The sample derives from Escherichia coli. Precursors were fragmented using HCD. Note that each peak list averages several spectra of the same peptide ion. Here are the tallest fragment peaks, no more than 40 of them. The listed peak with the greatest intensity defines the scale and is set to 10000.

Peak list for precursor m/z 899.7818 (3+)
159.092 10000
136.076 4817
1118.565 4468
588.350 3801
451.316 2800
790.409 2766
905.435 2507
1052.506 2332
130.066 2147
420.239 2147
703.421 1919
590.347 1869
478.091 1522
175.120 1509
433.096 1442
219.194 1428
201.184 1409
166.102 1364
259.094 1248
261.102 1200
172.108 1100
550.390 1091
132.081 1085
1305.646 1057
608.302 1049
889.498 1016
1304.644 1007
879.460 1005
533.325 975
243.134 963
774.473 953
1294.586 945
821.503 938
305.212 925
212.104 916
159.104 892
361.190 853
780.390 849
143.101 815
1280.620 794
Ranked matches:
* [iTRAQ8plex]-DLGIADNDWIEVFN[Deamidated]SN[Deamidated]GALTAR	high, 99%
Explained intensity: 54%
Bond coverage: 13 of 21
Organism: Escherichia coli
Stretches of unproven order: I4-A5, N7-D8, E11-V12, S15-N16, G17-A21
Labelled peaks:
159.092 10000 [immonium W]
136.076 4817 [n/a]
1118.565 4468 [b8]
588.350 3801 [y6]
451.316 2800 [n/a]
790.409 2766 [y8]
905.435 2507 [y9]
1052.506 2332 [y10]
130.066 2147 [n/a]
420.239 2147 [b1]
703.421 1919 [n/a]
590.347 1869 [b3]
478.091 1522 [n/a]
175.120 1509 [y1]
433.096 1442 [n/a]
219.194 1428 [n/a]
201.184 1409 [n/a]
166.102 1364 [n/a]
259.094 1248 [n/a]
261.102 1200 [n/a]
172.108 1100 [n/a]
550.390 1091 [n/a]
132.081 1085 [n/a]
1305.646 1057 [b9 iso1]
608.302 1049 [n/a]
889.498 1016 [b6]
1304.644 1007 [b9]
879.460 1005 [n/a]
533.325 975 [b2]
243.134 963 [int. IE]
774.473 953 [b5]
1294.586 945 [n/a]
821.503 938 [n/a]
305.212 925 [intact tag]
212.104 916 [n/a]
159.104 892 [n/a]
361.190 853 [n/a]
780.390 849 [n/a]
143.101 815 [n/a]
1280.620 794 [y12]